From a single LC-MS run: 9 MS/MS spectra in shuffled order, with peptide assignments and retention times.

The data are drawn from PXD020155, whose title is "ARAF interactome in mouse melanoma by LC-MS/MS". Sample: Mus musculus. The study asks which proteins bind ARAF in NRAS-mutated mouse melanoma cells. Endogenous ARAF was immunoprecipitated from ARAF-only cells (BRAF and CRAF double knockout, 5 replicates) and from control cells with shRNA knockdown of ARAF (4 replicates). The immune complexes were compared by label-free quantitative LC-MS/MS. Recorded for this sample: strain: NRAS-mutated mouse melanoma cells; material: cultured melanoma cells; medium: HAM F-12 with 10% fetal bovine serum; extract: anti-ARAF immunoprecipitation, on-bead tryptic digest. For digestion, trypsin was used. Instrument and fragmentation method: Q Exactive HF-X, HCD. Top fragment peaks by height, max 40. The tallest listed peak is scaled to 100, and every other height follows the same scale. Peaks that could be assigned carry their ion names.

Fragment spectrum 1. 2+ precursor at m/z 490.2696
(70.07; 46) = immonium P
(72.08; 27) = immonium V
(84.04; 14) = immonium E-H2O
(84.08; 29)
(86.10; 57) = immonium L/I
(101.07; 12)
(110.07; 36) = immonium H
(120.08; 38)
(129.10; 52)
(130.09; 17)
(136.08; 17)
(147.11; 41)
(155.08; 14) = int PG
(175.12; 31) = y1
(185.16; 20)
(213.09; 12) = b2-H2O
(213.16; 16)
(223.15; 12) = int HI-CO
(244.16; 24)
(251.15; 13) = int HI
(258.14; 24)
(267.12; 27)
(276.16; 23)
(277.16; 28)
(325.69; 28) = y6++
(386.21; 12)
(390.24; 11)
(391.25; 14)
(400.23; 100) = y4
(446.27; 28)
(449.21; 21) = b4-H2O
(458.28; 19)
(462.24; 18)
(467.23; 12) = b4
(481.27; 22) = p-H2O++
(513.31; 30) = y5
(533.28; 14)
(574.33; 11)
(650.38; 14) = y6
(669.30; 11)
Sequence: ETVHIPGAR
Estimated probability: 0.99
Also possible: none in contention
RT (min): 30.7

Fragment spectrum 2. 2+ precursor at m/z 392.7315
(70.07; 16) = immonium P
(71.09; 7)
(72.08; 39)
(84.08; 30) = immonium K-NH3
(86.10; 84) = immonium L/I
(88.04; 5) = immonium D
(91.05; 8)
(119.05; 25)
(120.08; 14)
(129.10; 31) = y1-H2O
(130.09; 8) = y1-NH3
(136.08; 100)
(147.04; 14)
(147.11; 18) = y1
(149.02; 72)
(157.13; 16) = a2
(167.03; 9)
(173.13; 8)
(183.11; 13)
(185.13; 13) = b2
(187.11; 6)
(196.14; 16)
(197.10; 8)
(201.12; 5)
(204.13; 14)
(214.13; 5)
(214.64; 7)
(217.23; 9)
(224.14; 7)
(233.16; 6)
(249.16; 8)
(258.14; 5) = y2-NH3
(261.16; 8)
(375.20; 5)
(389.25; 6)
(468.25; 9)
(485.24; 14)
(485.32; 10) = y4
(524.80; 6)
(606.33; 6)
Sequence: LADPLQK
Estimated probability: 0.85
Also possible: none in contention
RT (min): 36.2

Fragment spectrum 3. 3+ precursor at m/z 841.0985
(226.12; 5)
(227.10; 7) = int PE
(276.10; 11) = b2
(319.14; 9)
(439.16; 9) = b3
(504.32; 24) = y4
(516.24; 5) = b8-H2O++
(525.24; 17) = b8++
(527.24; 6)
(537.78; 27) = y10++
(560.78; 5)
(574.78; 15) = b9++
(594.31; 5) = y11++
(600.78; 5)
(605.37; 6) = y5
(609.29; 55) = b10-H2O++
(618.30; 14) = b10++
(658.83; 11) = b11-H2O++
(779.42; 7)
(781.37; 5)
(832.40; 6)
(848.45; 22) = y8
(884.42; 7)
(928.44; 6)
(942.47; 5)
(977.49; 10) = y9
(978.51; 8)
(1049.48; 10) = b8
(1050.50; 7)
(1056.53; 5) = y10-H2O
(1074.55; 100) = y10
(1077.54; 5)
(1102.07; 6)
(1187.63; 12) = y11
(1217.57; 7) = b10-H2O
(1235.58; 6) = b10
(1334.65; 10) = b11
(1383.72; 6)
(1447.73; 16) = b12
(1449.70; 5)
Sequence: M[Oxidation]QYPRQTQVSVLPEGGETPLFK
Estimated probability: 0.99
Also possible: none in contention
RT (min): 64.3

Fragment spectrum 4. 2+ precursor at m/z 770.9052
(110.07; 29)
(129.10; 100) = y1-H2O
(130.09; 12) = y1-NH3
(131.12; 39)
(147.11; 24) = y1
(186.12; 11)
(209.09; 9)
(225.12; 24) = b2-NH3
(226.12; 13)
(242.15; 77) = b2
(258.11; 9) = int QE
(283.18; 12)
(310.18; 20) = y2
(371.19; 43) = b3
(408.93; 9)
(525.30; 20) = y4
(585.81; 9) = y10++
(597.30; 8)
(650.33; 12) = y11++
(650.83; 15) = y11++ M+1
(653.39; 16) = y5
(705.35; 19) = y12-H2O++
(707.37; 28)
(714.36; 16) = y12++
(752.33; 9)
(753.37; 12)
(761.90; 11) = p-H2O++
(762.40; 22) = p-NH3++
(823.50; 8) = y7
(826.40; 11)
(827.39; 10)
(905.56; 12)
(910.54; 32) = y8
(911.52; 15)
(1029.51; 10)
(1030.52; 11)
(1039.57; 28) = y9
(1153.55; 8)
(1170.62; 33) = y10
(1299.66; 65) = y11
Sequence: LQEMESAVKSKYK
Estimated probability: 0.99
Also possible: none in contention
RT (min): 26.9

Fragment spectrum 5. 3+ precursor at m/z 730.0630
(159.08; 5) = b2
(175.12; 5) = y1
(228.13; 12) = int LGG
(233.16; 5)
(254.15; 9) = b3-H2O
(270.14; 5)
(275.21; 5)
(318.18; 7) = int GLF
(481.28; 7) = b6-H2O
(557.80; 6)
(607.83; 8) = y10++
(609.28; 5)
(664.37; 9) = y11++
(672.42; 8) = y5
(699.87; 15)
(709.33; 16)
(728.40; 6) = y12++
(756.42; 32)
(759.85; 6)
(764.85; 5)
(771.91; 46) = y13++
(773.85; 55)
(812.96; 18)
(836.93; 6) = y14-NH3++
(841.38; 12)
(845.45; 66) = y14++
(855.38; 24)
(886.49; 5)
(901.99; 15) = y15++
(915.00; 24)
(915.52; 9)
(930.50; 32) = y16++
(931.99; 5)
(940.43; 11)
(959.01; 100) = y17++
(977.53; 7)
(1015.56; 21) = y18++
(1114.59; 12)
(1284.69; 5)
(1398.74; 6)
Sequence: GTLGGLFSQILQGEDIVRER
Estimated probability: 0.99
Also possible: none in contention
RT (min): 90.2

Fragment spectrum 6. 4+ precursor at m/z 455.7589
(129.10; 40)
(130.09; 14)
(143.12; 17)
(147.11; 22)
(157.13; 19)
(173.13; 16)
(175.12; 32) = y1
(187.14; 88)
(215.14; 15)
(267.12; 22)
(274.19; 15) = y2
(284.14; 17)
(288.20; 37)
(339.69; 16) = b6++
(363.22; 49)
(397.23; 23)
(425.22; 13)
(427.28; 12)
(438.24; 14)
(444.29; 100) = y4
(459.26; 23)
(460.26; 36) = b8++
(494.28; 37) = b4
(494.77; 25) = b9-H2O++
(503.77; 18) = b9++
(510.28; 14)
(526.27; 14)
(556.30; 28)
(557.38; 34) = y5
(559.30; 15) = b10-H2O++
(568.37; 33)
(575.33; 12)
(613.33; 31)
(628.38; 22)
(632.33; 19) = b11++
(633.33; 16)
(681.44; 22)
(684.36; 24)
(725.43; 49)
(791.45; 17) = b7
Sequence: IRSHPSLQSEQIGIVR
Estimated probability: 0.99
Also possible: none in contention
RT (min): 38.0

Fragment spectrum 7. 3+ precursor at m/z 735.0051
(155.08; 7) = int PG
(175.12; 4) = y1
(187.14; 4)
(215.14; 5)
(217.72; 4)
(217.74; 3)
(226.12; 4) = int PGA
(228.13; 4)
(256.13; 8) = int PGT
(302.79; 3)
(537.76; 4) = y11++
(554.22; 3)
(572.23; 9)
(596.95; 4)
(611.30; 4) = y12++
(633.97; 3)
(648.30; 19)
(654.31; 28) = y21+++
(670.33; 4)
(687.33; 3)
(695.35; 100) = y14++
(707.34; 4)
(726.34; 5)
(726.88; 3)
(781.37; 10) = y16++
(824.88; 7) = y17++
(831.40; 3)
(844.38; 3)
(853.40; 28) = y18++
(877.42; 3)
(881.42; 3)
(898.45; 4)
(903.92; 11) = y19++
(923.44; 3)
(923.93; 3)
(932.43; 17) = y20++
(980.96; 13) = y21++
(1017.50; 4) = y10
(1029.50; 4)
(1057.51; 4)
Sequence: [Acetyl]-AEPGTGSGDPAFGPGASESGTRR
Estimated probability: 0.99
Also possible: none in contention
RT (min): 47.5

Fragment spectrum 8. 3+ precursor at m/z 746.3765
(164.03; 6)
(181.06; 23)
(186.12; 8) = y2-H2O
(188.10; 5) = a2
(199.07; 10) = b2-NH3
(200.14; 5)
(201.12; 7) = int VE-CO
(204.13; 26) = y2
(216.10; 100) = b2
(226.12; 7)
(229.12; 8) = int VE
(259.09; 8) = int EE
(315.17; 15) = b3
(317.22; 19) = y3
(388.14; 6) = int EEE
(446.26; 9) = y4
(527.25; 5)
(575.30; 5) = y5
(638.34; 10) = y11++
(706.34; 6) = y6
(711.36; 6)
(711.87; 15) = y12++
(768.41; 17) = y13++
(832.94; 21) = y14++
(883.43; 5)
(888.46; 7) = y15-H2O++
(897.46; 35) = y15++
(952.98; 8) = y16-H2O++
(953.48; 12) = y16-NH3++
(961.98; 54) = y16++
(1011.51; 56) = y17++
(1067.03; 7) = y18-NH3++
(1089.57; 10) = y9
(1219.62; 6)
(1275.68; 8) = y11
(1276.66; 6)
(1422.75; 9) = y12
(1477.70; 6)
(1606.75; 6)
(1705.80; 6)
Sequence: SQVEEELFSVRVQMEELGK
Estimated probability: 0.99
Also possible: none in contention
RT (min): 78.4

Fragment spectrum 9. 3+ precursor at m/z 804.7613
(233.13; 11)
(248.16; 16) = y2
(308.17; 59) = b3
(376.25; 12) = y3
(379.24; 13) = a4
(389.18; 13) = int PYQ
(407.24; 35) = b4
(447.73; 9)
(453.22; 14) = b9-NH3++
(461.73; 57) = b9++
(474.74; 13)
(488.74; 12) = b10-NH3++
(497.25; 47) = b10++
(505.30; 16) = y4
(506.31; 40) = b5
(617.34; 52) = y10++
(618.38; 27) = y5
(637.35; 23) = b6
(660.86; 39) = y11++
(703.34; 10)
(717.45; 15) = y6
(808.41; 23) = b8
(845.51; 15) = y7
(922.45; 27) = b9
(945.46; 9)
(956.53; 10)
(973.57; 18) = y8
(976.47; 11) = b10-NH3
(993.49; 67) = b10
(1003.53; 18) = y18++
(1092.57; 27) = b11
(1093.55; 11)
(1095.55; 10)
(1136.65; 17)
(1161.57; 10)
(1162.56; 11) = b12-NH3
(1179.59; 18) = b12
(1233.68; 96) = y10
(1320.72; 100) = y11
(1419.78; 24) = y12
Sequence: LGHVVMGNNAVSPYQQVIEKTK
Estimated probability: 0.99
Also possible: none in contention
RT (min): 50.7